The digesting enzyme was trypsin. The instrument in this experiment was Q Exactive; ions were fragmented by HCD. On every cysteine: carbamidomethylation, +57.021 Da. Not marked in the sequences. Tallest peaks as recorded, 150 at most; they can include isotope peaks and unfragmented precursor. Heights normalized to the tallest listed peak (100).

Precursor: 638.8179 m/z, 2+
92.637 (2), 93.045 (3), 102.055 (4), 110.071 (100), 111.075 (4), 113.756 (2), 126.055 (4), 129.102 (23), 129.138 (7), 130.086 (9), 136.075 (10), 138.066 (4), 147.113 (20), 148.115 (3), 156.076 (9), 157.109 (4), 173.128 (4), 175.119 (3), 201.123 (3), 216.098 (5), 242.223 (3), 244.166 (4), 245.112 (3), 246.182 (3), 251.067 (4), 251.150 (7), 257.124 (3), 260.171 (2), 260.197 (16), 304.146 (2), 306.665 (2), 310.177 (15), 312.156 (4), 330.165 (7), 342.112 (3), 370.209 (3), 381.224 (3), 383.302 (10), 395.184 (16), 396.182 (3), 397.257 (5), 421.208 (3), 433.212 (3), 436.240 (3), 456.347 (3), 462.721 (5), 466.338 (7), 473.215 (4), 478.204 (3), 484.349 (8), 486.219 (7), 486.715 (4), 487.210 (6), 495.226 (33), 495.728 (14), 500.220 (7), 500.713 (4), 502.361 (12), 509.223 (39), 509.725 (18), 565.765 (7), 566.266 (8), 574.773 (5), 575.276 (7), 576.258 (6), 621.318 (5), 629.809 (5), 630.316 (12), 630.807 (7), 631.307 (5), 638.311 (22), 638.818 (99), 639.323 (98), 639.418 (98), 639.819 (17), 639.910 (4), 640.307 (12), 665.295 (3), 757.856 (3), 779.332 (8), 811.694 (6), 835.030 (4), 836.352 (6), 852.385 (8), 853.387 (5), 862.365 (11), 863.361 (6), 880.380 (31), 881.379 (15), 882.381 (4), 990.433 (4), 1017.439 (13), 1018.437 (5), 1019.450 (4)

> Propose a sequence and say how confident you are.
RYESENTHLK, 0.99

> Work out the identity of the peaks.
147.11: y1 | 260.20: y2 | 397.26: y3 | 665.30: b5 | 779.33: b6 | 880.38: b7 | 1017.44: b8 | 509.22: b8^2 | 565.77: b9^2 | 129.10: y1-H2O | 130.09: y1-NH3 | 862.37: b7-H2O | 500.22: b8-H2O^2 | 500.71: b8-NH3^2 | 852.39: a7 | 629.81: prec-H2O^2 | 638.82: prec^2 | 216.10: internal NT | 251.15: internal HL | 102.06: imm. E | 110.07: imm. H | 136.08: imm. Y | 111.08: imm. H isotope | 148.12: y1 isotope | 509.73: b8^2 isotope | 566.27: b9^2 isotope | 639.32: prec^2 isotope | 639.82: prec^2 2nd isotope | 853.39: a7 isotope | 863.36: b7-H2O isotope | 881.38: b7 isotope | 882.38: b7 2nd isotope | 1018.44: b8 isotope

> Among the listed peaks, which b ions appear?
b5, b6, b7, b8 and b9.